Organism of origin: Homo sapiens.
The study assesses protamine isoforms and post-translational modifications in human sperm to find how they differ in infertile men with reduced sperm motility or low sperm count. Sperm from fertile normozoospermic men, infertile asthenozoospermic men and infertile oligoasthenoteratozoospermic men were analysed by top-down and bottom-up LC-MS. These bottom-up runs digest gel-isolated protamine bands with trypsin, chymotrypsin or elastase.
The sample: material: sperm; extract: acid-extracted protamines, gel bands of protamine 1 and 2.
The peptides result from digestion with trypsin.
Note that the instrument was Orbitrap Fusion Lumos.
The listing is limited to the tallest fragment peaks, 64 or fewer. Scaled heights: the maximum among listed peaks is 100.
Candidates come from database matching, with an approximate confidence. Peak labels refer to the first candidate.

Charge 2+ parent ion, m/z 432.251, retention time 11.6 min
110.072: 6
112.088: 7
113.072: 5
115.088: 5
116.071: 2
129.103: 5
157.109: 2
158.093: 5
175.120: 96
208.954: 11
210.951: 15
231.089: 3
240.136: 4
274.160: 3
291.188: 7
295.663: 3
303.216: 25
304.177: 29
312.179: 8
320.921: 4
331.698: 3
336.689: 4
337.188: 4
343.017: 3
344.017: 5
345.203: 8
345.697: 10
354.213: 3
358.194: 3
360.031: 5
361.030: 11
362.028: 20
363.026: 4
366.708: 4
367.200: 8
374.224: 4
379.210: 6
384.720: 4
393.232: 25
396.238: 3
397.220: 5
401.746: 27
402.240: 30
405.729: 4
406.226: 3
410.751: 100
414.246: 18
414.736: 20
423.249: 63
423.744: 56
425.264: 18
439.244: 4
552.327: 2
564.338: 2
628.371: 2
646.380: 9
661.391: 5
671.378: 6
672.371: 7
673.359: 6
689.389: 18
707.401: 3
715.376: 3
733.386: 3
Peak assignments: y1 +R 175.12; y2 +H 312.18; y6 707.40; b5 552.33; b6 +H 689.39; y1-H2O 157.11; y1-NH3 158.09; b6-H2O 671.38; a6 661.39; prec-H2O²⁺ 423.25; prec-NH3²⁺ 423.74; imm H 110.07; imm R-NH3 112.09
Proposed sequence: RINPAHR (35%)
Observed mass: 862.487 Da